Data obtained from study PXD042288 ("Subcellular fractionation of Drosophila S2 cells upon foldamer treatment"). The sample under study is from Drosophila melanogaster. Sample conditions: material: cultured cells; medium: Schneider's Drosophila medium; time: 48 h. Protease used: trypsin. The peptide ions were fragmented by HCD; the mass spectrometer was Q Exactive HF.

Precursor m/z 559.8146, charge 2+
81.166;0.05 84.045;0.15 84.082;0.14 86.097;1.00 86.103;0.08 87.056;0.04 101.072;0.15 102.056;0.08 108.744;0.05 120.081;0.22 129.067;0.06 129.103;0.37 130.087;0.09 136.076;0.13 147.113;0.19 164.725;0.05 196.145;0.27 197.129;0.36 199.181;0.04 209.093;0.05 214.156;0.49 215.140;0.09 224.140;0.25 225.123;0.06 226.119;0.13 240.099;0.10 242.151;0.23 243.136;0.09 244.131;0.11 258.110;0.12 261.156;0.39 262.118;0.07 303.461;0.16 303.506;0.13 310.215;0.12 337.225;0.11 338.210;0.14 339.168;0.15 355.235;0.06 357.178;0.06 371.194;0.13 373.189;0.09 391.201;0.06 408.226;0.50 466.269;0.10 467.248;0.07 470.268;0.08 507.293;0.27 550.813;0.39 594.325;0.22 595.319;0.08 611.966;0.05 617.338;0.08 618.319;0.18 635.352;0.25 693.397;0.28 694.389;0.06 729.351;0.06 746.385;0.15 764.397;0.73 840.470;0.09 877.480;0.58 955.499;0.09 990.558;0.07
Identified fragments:
- 86.097: imm(L/I)
- 764.397: y6
- 877.480: y7
- 408.226: y3
- 214.156: a2
- 550.813: precursor-H2O^2
- 261.156: y2
- 129.103: y1-H2O
- 693.397: b6-H2O
- 507.293: y4
- 635.352: y5
- 224.140: b2-H2O
- 242.151: b2
- 594.325: b5-H2O
- 120.081: imm(F)
- 147.113: y1
- 101.072: a1
- 746.385: y6-H2O
- 84.045: imm(E-H2O)
- 339.168: internal EQV-H2O
- 338.210: b3-NH3
- 84.082: imm(K-NH3)
- 371.194: internal IEQ
- 258.110: internal EQ
- 337.225: b3-H2O
- 244.131: y2-NH3
- 240.099: internal EQ-H2O
- 466.269: b4-H2O
- 215.140: internal IE-CO
- 840.470: b7-H2O
- 130.087: y1-NH3
- 955.499: b8-NH3
- 243.136: internal IE
- 102.056: imm(E)
- 990.558: y8
- 467.248: b4-NH3
- 262.118: internal FN
- 355.235: b3
- 225.123: b2-NH3
- 391.201: y3-NH3
- 357.178: internal EQV
- 87.056: imm(N)
Candidate: QLIEQVFNK 90%; QLDQFNLLK 5%
Different peptides fit this precursor.
Modifications: none
Formula: C51H83N13O15
Error: +1.3 ppm
Backbone bonds with an ion: 8 of 8
Precursor neutral mass: 1117.615 Da
Stretches of unproven order: none